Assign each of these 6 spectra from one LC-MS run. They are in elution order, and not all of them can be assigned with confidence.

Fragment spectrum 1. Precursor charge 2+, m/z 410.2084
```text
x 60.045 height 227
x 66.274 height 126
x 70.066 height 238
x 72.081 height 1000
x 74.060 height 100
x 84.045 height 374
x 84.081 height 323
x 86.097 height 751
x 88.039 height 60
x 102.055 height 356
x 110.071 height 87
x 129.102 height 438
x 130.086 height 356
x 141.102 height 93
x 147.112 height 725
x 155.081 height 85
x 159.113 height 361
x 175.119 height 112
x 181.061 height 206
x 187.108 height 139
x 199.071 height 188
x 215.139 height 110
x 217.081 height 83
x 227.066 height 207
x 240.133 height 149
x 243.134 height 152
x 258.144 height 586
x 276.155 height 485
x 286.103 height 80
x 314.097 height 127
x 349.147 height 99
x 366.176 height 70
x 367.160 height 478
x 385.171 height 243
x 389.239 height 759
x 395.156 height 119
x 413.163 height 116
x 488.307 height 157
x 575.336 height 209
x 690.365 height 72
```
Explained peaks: y1 +K = 147.112; y2 +E = 276.155; y3 +I = 389.239; y4 +V = 488.307; y5 +S = 575.336; y6 +D = 690.365; y1-H2O = 129.102; y1-NH3 = 130.086; y2-H2O = 258.144; b2-H2O = 227.066; b3-H2O = 314.097; b4-H2O = 413.163; a1 = 102.055; a2 = 217.081; internal SV-CO = 159.113; internal SV = 187.108; internal IE-CO = 215.139; internal IE = 243.134; Imm-S = 60.045; Imm-V = 72.081; Imm-E-H2O = 84.045; Imm-K-NH3 = 84.081; Imm-L/I = 86.097; Imm-D = 88.039
Candidate: EDSVIEK (almost certain, 99%)
Modifications: none
Explained intensity: 77%
Observed mass: 818.402 Da
Peptide ends: one end was not made by the enzyme

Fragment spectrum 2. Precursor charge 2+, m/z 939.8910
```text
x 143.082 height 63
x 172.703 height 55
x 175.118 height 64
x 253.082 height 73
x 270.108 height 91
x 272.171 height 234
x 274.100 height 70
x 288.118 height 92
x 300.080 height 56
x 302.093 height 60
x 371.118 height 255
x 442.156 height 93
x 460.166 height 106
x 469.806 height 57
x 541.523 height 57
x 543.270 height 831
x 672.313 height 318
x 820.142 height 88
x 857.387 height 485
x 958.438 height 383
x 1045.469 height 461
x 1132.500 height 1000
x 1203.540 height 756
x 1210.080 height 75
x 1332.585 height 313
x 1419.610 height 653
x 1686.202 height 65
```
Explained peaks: y1 +R = 175.118; y2 +P = 272.171; y4 +PC[Propionamide] = 543.270; y5 +E = 672.313; y7 +GQ = 857.387; y8 +T = 958.438; y9 +S = 1045.469; y10 +S = 1132.500; y11 +A = 1203.540; y12 +E = 1332.585; y13 +S = 1419.610; b3 +ADD = 302.093; b5 +SA = 460.166; b4-H2O = 371.118; b5-H2O = 442.156; a3 = 274.100; internal ASE-H2O = 270.108; internal ASE = 288.118
Candidate: ADDSASEASSTGQEPC[Propionamide]PR (more likely than not, 75%)
Observed mass: 1877.767 Da

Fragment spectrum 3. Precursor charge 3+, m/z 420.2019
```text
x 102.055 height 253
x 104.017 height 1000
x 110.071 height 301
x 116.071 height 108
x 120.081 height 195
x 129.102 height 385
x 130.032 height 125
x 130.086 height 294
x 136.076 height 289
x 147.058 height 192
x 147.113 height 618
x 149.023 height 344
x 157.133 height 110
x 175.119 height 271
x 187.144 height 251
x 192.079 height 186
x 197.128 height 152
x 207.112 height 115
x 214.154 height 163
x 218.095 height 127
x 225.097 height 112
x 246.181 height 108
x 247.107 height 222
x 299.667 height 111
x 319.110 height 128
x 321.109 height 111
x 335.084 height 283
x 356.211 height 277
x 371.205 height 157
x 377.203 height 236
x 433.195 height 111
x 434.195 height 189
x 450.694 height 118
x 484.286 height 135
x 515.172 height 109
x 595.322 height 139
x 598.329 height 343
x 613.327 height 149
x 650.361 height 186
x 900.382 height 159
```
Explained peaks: y1 +K = 147.113; y3 +SH = 371.205; y4 +L = 484.286; y5 +E = 613.327; b2 +C[Propionamide]C[Carbamidomethyl] = 335.084; y1-H2O = 129.102; y1-NH3 = 130.086; y5-H2O = 595.322; b4-H2O = 515.172; a1 = 147.058; Imm-E = 102.055; Imm-H = 110.071
Candidate: C[Propionamide]C[Carbamidomethyl]PTLELSHK (highly likely, 90%)
Modifications: propionamide on C1 and carbamidomethylation on C2
Explained intensity: 34%
Observed mass: 1257.584 Da

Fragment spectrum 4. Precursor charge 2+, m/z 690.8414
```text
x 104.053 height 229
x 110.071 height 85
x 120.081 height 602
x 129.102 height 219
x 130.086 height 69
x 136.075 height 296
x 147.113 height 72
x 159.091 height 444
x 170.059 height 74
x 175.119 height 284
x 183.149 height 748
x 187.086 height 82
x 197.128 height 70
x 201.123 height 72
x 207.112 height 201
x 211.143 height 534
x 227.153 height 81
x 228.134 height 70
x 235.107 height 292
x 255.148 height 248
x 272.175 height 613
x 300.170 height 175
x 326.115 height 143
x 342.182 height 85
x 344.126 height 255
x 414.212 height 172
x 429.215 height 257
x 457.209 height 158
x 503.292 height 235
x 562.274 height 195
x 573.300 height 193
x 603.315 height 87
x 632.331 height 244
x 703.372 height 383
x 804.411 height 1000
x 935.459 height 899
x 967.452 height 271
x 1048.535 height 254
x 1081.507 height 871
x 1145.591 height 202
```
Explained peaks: y1 +R = 175.119; y4 +VNC[Propionamide] = 562.274; y8 = 1081.507; b2 +WI = 300.170; b3 +N = 414.212; a2 = 272.175; Imm-Y = 136.075; Imm-W = 159.091
Candidate: WINYLEVNC[Propionamide]R (more likely than not, 70%)
Observed mass: 1379.668 Da

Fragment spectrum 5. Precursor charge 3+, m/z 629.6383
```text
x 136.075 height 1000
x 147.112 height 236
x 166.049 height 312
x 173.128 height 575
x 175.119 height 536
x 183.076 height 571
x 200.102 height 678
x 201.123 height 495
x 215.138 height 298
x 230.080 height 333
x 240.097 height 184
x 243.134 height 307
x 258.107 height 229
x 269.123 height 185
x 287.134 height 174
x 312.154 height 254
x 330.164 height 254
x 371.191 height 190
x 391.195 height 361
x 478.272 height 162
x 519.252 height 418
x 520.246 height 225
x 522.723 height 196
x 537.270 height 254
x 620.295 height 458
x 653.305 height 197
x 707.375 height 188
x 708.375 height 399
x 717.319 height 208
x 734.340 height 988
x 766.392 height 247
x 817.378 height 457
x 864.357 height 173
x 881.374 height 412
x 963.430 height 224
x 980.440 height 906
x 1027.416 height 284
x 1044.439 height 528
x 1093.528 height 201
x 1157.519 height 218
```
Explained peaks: y1 +R = 175.119; y3 +TD = 391.195; y4 +Q = 519.252; y5 +T = 620.295; y6 +N = 734.340; y7 +M[Oxidation] = 881.374; y8 +Y = 1044.439; y8++ = 522.723; y9 +I = 1157.519; b2 +AQ = 200.102; b3 +S = 287.134; y6-NH3 = 717.319; y7-CH4SO = 817.378; y7-NH3 = 864.357; y8-CH4SO = 980.440; y8-NH3 = 1027.416; y9-CH4SO = 1093.528; b2-NH3 = 183.076; b3-H2O = 269.123; internal SL-CO = 173.128; internal SL = 201.123; internal LE-CO = 215.138; internal LE = 243.134; internal SLE-H2O = 312.154; internal SLE = 330.164; internal LIYM[Oxidation] = 537.270; Imm-Y = 136.075
Candidate: AQSLESLIYM[Oxidation]NTQTDR isolated at M+1 (almost certain, 99%)
Modifications: oxidation on M10
Explained intensity: 78%
Observed mass: 1885.893 Da (M+1 peak)

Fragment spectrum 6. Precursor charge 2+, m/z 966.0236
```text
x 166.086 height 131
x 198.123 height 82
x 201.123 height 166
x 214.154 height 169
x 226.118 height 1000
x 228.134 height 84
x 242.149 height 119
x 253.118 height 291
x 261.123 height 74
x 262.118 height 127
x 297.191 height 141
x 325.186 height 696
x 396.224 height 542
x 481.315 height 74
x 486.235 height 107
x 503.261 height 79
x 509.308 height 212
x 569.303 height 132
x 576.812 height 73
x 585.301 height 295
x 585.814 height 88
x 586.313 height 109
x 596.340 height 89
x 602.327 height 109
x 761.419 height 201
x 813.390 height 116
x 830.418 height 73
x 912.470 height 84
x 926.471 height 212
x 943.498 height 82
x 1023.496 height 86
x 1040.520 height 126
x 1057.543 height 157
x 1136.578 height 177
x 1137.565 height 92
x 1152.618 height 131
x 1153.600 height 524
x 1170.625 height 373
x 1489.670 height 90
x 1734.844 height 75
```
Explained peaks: y1 +F = 166.086; y2 +S = 253.118; y7 = 761.419; b2 +QI = 242.149; b4 +FN = 503.261; b5 +V = 602.327; b7 +NN = 830.418; b8 +L = 943.498; b9 +N = 1057.543; b10 +L = 1170.625; b4-NH3 = 486.235; b5-NH3 = 585.301; b7-NH3 = 813.390; b8-NH3 = 926.471; b9-NH3 = 1040.520; b10-H2O = 1152.618; b10-NH3 = 1153.600; a2 = 214.154; internal PQ-CO = 198.123; internal LS = 201.123; internal PQ = 226.118; internal NL = 228.134; internal FN = 262.118; internal NLP = 325.186; internal PQVA = 396.224; internal PQVAL = 509.308; internal PQVALS = 596.340
Candidate: QIFNVNNLNLPQVALSF (almost certain, 99%)
Modifications: none
Explained intensity: 83%
Observed mass: 1930.033 Da
Peptide ends: one end was not made by the enzyme

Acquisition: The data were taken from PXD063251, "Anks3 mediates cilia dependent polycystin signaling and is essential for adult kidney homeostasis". The specimen is from Mus musculus. Anti-Anks3 immunoprecipitation with Protein G magnetic beads; SDS-PAGE, 75 kDa band excised, in-gel reduction, alkylation and trypsin digestion; nanoACQUITY C18 nanoLC, Orbitrap HCD MS/MS, label-free quantitation, triplicate injections. Sample details: strain: Pkd1 flox/flox; Pax8rtTA; TetOCre; material: primary kidney cell culture; extract: anti-Anks3 immunoprecipitate, 75 kDa gel band. For digestion, trypsin was used. Mass spectrometer used: Q Exactive Plus.